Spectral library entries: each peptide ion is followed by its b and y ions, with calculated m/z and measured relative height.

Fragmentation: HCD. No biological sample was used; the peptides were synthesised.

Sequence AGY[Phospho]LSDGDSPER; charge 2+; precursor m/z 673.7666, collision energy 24
175.119 160 y1
372.096 769 b3
401.214 270 y3
485.180 460 b4
488.246 310 y4
572.212 200 b5
603.273 60 y5
609.737 70 y10(2+)
638.248 200 y11(2+)
660.295 460 y6
687.239 170 b6
775.322 500 y7
859.287 150 b8
862.354 999 y8
946.319 70 b9
975.438 410 y9

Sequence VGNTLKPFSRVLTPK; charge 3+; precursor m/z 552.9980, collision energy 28
147.113 135 y1
157.097 162 b2
244.166 432 y2
271.140 162 b3
345.213 81 y3
372.188 135 b4
485.272 94 b5
522.814 688 y9(2+)
550.814 67 b10(2+)
586.861 594 y10(2+)
600.348 40 b11(2+)
613.367 13 b6
643.403 540 y11(2+)
656.890 175 b12(2+)
693.927 445 y12(2+)
707.414 999 b13(2+)
750.948 364 y13(2+)
755.941 27 b14(2+)
779.459 661 y14(2+)
1044.620 175 y9

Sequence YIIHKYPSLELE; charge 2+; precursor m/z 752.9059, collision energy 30
148.060 490 y1
261.145 959 y2
277.155 969 b2
390.187 60 y3
390.239 60 b3
501.774 70 b8(2+)
503.271 50 y4
527.298 420 b4
558.290 410 y9(2+)
614.832 380 y10(2+)
622.837 999 b10(2+)
655.393 360 b5
671.374 40 y11(2+)
679.379 430 b11(2+)
687.356 420 y6
818.456 589 b6
850.419 200 y7
915.509 40 b7
978.514 360 y8
1002.541 70 b8
1115.573 559 y9
1228.657 240 y10
1244.667 480 b10

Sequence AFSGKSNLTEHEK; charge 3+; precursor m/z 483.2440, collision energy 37
147.113 230 y1
207.111 180 y3(2+)
219.113 390 b2
276.155 360 y2
306.145 30 b3
322.156 30 y5(2+)
413.214 999 y3
479.235 30 y8(2+)
542.257 480 y4
543.283 280 y9(2+)
571.794 210 y10(2+)
578.293 30 b6
615.310 500 y11(2+)
643.305 809 y5
688.844 60 y12(2+)
692.336 80 b7
756.389 320 y6
870.432 340 y7
957.464 979 y8
1085.559 50 y9
1142.580 40 y10

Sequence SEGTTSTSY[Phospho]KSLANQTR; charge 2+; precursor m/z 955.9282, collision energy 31
175.119 100 y1
217.082 140 b2
274.103 100 b3
276.167 140 y2
375.151 110 b4
404.225 110 y3
518.268 280 y4
589.305 460 y5
674.816 160 y11(2+)
702.389 270 y6
718.332 430 y12(2+)
768.856 589 y13(2+)
789.421 619 y7
819.380 330 y14(2+)
847.891 999 y15(2+)
912.412 40 y16(2+)
917.516 430 y8
1122.435 50 b10
1160.546 310 y9
1209.467 50 b11
1247.578 460 y10
1348.626 380 y11
1393.588 50 b13
1435.658 370 y12
1536.705 190 y13

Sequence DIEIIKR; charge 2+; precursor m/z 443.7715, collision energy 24
175.119 100 y1
229.118 370 b2
303.214 70 y2
329.716 330 y5(2+)
358.161 230 b3
386.258 250 y6(2+)
416.298 250 y3
471.245 70 b4
529.382 410 y4
584.329 20 b5
658.425 999 y5
712.424 20 b6

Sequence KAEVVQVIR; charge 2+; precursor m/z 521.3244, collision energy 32
175.119 180 y1
200.139 130 b2
288.203 50 y2
329.182 100 b3
387.271 70 y3
428.250 80 b4
515.330 240 y4
614.398 490 y5
655.377 20 b6
713.467 380 y6
754.446 40 b7
842.509 809 y7
867.530 30 b8
913.547 999 y8

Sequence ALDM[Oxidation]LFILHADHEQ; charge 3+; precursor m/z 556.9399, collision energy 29
147.076 190 y1
185.128 599 b2
276.119 70 y2
300.155 190 b3
368.654 160 y6(2+)
413.178 120 y3
425.196 110 y7(2+)
447.191 60 b4
481.738 140 y8(2+)
528.205 80 y4
555.272 320 y9(2+)
560.275 30 b5
599.242 210 y5
611.814 320 y10(2+)
685.332 220 y11(2+)
697.350 30 b12(2+)
707.343 30 b6
736.301 310 y6
742.846 999 y12(2+)
799.388 50 y13(2+)
820.427 10 b7
849.385 230 y7
962.469 150 y8
1109.537 120 y9
1222.621 60 y10

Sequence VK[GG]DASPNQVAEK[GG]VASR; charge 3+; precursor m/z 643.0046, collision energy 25
175.119 60 y1
262.151 150 y2
333.188 150 y3
337.701 30 y5(2+)
342.214 140 b2
402.222 60 y6(2+)
413.706 120 b7(2+)
432.257 140 y4
437.741 180 y7(2+)
457.241 40 b3
477.736 500 b8(2+)
487.275 80 y8(2+)
527.270 210 b9(2+)
528.278 70 b4
551.304 40 y9(2+)
562.788 110 b10(2+)
608.326 50 y10(2+)
615.310 350 b5
627.310 30 b11(2+)
656.852 230 y11(2+)
674.394 150 y5
700.368 110 y12(2+)
735.887 70 y13(2+)
748.379 80 b12(2+)
793.400 380 y14(2+)
797.913 70 b13(2+)
803.437 340 y6
826.405 160 b7
833.431 140 b14(2+)
874.474 999 y7
876.947 50 b15(2+)
914.469 60 y15(2+)
954.464 250 b8
973.543 240 y8
1053.532 100 b9

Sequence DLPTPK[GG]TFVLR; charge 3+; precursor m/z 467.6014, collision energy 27
175.119 40 y1
229.118 180 b2
267.674 20 y4(2+)
288.203 60 y2
387.271 130 y3
487.793 999 y7(2+)
534.340 120 y4
538.317 150 y8(2+)
586.843 869 y9(2+)
635.388 130 y5
877.525 20 y6
974.578 240 y7
1075.626 20 y8